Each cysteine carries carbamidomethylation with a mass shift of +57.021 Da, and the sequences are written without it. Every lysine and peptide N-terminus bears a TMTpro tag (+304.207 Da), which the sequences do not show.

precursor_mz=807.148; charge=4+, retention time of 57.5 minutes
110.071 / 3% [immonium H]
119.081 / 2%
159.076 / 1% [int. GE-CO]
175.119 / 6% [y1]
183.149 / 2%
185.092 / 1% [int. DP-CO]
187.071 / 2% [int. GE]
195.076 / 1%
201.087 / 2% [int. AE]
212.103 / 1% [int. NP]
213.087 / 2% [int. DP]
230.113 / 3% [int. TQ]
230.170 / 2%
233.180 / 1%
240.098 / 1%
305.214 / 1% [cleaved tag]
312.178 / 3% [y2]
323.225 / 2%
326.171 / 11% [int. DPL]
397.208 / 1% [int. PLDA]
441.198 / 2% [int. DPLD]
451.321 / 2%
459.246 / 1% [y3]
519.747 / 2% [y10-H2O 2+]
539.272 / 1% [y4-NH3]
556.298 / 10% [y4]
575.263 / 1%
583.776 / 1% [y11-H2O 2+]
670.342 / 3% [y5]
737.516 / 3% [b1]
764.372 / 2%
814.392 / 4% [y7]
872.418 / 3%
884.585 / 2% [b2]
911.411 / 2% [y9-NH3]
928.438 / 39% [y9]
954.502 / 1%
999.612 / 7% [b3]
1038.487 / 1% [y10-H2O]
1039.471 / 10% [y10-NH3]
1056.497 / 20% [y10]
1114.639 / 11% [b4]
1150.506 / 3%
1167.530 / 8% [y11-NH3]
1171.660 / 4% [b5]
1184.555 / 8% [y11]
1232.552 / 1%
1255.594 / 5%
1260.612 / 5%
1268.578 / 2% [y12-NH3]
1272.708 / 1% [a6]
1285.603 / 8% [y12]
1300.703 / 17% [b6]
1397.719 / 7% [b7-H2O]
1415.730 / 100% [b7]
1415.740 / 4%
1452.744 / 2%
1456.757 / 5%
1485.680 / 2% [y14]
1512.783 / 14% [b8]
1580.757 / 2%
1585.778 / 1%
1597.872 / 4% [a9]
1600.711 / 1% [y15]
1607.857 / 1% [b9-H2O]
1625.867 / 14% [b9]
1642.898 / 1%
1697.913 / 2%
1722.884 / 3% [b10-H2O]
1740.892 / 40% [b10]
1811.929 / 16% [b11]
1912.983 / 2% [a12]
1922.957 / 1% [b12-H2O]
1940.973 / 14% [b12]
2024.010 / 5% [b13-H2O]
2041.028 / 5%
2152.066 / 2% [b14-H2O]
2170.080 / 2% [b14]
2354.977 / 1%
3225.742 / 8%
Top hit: KFDDGEDPLDAETQQGGGSNPFHR
Reliability: 99%
Close rivals: none
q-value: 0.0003
From protein: DnaJ homolog subfamily C member 3 (Dnajc3, Q9R0T3)
Species: Rattus norvegicus
Measured neutral mass: 3224.563 Da

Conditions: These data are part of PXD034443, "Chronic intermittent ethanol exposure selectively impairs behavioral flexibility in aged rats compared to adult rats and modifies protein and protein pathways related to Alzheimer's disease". Sample source (organism): Rattus norvegicus. Sample details: material: hippocampus; time: young adult (8 weeks old at start); tmt mix: ethanol gavage and water gavage rats; fraction: 18. The proteins had been digested by trypsin. Acquired on Q Exactive HF.